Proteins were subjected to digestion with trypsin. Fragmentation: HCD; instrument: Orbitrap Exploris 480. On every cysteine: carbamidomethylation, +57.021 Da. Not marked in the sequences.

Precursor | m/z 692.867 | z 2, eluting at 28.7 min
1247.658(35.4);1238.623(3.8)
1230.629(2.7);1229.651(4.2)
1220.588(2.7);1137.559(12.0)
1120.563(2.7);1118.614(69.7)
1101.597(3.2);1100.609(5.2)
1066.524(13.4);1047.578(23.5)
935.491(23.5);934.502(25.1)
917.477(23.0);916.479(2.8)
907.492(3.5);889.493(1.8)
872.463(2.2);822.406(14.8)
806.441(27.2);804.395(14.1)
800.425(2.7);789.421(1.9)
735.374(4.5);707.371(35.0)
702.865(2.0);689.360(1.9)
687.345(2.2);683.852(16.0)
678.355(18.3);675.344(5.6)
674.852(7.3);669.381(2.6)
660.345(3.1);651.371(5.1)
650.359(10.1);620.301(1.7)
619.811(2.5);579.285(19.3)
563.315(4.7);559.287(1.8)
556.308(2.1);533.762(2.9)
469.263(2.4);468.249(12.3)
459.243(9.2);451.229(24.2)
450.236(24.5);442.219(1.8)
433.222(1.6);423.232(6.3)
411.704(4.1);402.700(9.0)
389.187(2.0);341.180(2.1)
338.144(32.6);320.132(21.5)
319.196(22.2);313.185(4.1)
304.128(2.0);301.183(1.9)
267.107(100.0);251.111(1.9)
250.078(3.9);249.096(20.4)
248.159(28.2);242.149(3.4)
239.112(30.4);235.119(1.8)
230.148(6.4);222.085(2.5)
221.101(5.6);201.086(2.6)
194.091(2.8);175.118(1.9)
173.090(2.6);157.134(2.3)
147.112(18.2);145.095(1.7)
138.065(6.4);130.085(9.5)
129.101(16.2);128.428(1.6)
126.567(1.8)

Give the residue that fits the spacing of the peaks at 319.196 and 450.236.
Here the gap is 131.040, a match for methionine (M) with its residue mass of 131.040.

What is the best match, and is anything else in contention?
HEALQVGSIMATK (99%)

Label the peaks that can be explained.
129.101 is y1-18, 130.085 is y1-17, 145.095 is AT-28 internal, 147.112 is y1, 173.090 is AT internal, 201.086 is EA internal, 230.148 is y2-18, 239.112 is a2, 242.149 is LQ internal, 248.159 is y2, 249.096 is b2-18, 267.107 is b2, 301.183 is y3-18, 304.128 is MAT internal, 313.185 is ALQ internal, 319.196 is y3, 320.132 is b3-18, 338.144 is b3, 402.700 is b8-18(2+), 411.704 is b8(2+), 423.232 is a4, 433.222 is b4-18, 450.236 is y4, 451.229 is b4, 459.243 is b9-18(2+), 468.249 is b9(2+), 533.762 is b10(2+), 563.315 is y5, 579.285 is b5, 619.811 is b12(2+), 650.359 is y6, 660.345 is b6-18, 678.355 is b6, 683.852 is precursor-18(2+), 689.360 is y7-18, 707.371 is y7, 735.374 is b7, 789.421 is y8-17, 804.395 is b8-18, 806.441 is y8, 822.406 is b8, 907.492 is a9, 916.479 is y9-18, 917.477 is b9-18, 934.502 is y9, 935.491 is b9, 1047.578 is y10, 1066.524 is b10, 1100.609 is y11-18, 1101.597 is y11-17, 1118.614 is y11, 1137.559 is b11, 1220.588 is b12-18, 1229.651 is y12-18, 1230.629 is y12-17, 1238.623 is b12, 1247.658 is y12